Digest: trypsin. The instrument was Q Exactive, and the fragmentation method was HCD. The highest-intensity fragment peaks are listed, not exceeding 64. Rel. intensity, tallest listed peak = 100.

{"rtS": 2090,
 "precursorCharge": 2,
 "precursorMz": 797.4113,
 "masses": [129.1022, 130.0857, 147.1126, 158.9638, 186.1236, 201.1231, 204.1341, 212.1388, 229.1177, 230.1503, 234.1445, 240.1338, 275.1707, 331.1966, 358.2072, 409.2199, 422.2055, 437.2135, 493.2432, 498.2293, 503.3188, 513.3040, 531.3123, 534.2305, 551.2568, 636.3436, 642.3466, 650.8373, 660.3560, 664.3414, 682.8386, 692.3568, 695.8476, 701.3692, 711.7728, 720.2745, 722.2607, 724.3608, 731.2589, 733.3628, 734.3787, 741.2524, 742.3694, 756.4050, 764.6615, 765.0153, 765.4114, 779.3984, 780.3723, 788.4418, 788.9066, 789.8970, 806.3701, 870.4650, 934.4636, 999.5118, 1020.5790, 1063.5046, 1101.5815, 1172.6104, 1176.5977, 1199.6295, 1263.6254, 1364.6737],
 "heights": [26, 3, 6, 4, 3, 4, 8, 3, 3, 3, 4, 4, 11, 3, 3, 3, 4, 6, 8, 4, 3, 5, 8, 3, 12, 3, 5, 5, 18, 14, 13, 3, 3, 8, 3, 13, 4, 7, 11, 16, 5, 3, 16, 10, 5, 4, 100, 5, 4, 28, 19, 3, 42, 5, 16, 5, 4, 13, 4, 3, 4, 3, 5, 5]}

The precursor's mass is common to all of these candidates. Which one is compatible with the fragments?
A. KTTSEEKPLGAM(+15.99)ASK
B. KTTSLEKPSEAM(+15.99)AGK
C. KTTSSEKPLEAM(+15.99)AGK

KTTSLEKPSEAM(+15.99)AGK, candidate B. Number of matched b and y ions: 10 for A, 22 for B and 16 for C.

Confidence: high, 99%
What each peak is:
765.4114 precursor-CH4SO(2+)
806.3701 y8
788.4418 b7
129.1022 y1-H2O
660.3560 b6
742.3694 y8-CH4SO
733.3628 y14(2+)
934.4636 y9
1063.5046 y10
682.8386 y13(2+)
275.1707 y3
531.3123 b5
493.2432 y5
204.1341 y2
724.3608 b14(2+)
147.1126 y1
999.5118 y10-CH4SO
650.8373 y13-CH4SO(2+)
1263.6254 y12
642.3466 b6-H2O
870.4650 y9-CH4SO
513.3040 b5-H2O
1364.6737 y13
422.2055 y4
1176.5977 y11
201.1231 int SL
1101.5815 b10
230.1503 b2
212.1388 b2-H2O
186.1236 y2-H2O
130.0857 y1-NH3
331.1966 b3
1172.6104 b11
358.2072 y4-CH4SO
1199.6295 y12-CH4SO
503.3188 a5
695.8476 b13(2+)